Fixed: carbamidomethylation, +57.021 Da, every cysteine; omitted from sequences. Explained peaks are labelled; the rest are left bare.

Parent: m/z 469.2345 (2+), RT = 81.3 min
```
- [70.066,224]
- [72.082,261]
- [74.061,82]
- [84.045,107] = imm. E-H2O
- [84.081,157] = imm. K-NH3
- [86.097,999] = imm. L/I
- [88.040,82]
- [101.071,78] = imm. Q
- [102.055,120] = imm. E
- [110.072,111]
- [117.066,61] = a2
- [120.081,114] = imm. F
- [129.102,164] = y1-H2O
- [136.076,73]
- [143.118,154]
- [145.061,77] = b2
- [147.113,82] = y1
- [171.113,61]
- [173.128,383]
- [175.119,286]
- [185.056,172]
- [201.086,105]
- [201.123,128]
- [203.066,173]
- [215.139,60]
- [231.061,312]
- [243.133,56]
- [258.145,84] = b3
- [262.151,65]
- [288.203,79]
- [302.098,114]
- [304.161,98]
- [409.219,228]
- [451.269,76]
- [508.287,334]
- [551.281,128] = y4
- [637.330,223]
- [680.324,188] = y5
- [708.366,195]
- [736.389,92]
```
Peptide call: SGLEFQEK - 65%

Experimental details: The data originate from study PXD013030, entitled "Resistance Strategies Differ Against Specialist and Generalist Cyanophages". Recorded for this sample: organism: Synechococcus; treatment: cyanophage infection. Proteins were subjected to digestion with trypsin. Setup: Q Exactive, HCD.